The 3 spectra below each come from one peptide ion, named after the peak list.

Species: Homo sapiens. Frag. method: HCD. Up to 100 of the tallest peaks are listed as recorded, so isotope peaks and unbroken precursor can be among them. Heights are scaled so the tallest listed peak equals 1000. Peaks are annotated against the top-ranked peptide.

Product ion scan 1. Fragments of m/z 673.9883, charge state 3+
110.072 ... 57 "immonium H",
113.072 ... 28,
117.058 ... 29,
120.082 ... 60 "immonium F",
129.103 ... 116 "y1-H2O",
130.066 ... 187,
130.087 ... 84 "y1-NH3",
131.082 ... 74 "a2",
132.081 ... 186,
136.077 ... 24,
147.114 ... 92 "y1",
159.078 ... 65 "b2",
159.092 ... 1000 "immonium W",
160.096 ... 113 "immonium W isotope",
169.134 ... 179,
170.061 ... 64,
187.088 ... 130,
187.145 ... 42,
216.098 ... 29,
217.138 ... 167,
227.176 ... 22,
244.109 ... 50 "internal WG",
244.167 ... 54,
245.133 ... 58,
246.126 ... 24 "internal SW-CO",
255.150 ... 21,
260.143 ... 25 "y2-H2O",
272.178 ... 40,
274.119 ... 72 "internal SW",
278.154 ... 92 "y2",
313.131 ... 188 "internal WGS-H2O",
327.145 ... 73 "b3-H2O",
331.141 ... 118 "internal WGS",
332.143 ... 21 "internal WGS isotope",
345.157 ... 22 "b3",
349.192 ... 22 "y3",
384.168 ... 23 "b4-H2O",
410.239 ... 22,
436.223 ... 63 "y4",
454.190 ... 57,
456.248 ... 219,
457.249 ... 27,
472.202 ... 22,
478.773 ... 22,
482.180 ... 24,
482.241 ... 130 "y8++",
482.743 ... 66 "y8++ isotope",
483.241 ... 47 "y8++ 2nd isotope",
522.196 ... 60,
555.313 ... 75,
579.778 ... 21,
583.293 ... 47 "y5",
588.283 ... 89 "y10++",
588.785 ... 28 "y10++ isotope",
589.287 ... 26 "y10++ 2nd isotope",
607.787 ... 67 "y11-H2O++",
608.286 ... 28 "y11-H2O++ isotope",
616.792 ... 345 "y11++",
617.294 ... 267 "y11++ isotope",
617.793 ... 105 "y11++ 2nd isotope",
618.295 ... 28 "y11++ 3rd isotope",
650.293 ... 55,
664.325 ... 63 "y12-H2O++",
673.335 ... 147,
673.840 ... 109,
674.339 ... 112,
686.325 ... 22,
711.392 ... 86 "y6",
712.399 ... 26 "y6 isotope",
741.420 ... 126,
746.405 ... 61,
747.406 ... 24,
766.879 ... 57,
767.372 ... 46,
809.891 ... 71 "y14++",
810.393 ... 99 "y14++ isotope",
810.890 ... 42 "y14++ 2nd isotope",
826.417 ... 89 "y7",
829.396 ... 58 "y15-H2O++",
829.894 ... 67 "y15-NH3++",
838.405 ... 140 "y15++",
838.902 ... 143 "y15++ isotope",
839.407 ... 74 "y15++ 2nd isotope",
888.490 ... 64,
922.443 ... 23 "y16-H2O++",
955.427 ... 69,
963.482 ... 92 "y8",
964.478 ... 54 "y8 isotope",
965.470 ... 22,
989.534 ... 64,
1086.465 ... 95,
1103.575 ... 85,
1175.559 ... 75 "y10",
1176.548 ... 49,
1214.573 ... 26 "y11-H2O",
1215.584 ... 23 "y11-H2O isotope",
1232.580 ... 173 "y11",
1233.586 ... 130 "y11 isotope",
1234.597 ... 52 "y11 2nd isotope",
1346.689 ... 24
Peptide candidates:
1. GTWGSWIGPDHDKFSAMK - 0.99
Mods: none | Explained intensity: 64% | Taxon: Homo sapiens | Measured neutral mass: 2018.943 Da

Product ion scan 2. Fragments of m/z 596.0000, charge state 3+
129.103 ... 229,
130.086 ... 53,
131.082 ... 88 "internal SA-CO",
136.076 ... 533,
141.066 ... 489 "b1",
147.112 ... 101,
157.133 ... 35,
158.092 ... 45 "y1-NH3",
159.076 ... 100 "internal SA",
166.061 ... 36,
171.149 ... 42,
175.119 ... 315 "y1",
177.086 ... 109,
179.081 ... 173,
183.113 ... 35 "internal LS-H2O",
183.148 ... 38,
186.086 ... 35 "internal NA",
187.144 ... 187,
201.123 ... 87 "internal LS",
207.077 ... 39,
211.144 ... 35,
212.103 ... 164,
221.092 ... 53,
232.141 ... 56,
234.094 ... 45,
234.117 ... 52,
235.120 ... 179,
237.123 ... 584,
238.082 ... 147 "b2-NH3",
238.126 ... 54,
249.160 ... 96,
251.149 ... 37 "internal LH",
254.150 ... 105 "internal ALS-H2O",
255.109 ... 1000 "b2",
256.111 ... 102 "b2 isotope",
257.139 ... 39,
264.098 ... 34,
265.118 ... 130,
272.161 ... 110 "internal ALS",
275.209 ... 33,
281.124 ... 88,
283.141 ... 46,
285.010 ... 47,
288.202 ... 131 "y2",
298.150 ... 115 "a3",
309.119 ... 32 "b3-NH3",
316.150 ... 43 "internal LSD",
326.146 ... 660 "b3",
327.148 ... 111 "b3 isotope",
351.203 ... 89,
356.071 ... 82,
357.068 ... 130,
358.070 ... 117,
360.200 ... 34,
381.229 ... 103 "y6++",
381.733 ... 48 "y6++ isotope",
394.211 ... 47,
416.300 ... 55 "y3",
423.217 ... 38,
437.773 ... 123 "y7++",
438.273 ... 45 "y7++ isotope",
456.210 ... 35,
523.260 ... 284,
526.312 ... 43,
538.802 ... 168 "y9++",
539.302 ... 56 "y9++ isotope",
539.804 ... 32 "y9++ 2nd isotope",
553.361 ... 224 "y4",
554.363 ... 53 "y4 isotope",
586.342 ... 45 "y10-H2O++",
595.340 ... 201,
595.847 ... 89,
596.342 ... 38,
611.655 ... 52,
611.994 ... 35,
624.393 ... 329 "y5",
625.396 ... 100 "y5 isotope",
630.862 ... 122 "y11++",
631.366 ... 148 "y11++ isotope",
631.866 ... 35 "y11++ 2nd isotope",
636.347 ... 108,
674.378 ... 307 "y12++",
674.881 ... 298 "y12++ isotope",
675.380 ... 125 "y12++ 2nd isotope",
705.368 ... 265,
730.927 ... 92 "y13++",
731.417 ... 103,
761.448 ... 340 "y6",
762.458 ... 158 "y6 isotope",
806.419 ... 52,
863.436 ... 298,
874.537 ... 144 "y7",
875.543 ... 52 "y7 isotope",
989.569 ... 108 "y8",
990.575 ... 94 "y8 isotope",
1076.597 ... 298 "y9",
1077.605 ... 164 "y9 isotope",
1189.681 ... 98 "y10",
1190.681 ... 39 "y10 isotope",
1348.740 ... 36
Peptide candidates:
1. (carb)-PNALSALSDLHAHKLR - 0.90
Mods: carbamylation on the N-terminus | Explained intensity: 59% | Taxon: Homo sapiens | Measured neutral mass: 1784.978 Da

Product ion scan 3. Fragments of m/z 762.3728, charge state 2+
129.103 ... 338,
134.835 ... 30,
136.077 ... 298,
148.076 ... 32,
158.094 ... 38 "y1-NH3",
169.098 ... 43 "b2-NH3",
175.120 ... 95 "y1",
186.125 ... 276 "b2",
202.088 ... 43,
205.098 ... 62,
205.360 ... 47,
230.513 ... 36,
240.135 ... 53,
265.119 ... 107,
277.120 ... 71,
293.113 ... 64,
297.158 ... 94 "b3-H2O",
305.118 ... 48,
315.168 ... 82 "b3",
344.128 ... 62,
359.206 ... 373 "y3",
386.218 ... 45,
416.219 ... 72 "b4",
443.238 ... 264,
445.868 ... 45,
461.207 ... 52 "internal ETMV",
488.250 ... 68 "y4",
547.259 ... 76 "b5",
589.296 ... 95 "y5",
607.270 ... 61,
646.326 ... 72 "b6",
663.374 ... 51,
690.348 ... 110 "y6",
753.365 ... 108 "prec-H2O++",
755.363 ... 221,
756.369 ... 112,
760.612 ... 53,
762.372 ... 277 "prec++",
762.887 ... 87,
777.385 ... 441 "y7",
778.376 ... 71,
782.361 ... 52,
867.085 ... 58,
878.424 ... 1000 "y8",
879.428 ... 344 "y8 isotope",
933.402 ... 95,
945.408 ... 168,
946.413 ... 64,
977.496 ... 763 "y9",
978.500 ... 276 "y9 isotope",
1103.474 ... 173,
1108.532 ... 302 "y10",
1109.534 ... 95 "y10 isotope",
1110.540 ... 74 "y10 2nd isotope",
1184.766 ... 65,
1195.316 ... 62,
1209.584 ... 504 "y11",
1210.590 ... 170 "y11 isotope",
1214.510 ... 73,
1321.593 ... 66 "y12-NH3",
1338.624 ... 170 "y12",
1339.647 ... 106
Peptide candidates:
1. GKETMVTSTTEPSR - 0.99
Mods: none | Explained intensity: 66% | Taxon: Homo sapiens | Measured neutral mass: 1522.731 Da